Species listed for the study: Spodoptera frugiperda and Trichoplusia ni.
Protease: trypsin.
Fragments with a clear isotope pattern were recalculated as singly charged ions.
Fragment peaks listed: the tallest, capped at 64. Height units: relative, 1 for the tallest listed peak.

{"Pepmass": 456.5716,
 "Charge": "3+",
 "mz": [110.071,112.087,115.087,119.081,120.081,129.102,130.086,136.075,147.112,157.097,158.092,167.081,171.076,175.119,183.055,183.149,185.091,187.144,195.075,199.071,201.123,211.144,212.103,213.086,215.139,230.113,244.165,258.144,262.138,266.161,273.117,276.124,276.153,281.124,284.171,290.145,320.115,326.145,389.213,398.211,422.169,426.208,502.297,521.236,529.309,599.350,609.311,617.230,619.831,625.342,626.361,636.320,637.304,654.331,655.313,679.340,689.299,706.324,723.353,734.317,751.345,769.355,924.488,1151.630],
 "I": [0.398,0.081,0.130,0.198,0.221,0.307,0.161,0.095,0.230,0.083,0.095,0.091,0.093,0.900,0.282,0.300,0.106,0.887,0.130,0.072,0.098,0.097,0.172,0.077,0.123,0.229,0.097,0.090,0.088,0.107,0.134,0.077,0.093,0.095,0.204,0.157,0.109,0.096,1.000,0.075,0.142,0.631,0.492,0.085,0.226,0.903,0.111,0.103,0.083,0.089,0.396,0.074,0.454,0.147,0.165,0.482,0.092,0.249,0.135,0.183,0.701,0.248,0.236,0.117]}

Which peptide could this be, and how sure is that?
ESARPNNPIVDR [0.99]

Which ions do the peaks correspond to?
mz,ion
175.119,y1
290.145,y2
389.213,y3
502.297,y4
599.350,y5
924.488,y8
1151.630,y10
619.831,y11^2+
655.313,b6
769.355,b7
158.092,y1-NH3
273.117,y2-NH3
199.071,b2-H2O
426.208,b4-H2O
262.138,b5-H2O^2+
637.304,b6-H2O
751.345,b7-H2O
183.149,int PI-CO
211.144,int PI
212.103,int PN
326.145,int PNN
112.087,Imm-R-NH3

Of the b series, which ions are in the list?
b6 and b7.

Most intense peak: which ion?
Identity of m/z 389.213: y3 - the last 3 residues (VDR), charge 1+.

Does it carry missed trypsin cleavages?
None were missed.